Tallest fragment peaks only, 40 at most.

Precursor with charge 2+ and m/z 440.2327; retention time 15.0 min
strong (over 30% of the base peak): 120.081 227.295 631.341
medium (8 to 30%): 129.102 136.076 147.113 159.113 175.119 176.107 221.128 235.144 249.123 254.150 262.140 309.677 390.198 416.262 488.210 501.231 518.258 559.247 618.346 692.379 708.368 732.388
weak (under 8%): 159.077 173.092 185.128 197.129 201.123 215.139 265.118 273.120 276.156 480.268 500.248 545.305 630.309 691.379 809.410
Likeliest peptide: FTIQNEK (99%)
Modifications: none; Formula: C39H62N10O13; Calculated mass: 878.4498 Da; Precursor error: +1.2 ppm; Explained intensity: 40%; Bonds covered: 6 of 6; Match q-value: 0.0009; Organism: Homo sapiens; Observed mass: 878.451 Da
Assigned peaks: {"120.081": "Imm-F", "129.102": "y1-H2O", "147.113": "y1", "221.128": "a2", "249.123": "b2", "276.156": "y2", "390.198": "y3", "500.248": "y4-H2O", "501.231": "y4-NH3", "518.258": "y4", "631.341": "y5", "732.388": "y6"}

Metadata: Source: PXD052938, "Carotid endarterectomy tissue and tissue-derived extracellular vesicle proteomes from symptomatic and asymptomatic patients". The sample derives from Homo sapiens. Carotid endarterectomy specimens from symptomatic and asymptomatic patients were dissected into the maximally diseased plaque zone and adjacent marginal zones. Extracellular vesicles were isolated from each region and profiled by label-free proteomics alongside a subset of intact tissues. The aim is to see how the plaque vesicle proteome differs by symptom status and tissue region. The sample was digested using trypsin. Instrument: Orbitrap Exploris 480 (fragmentation by HCD).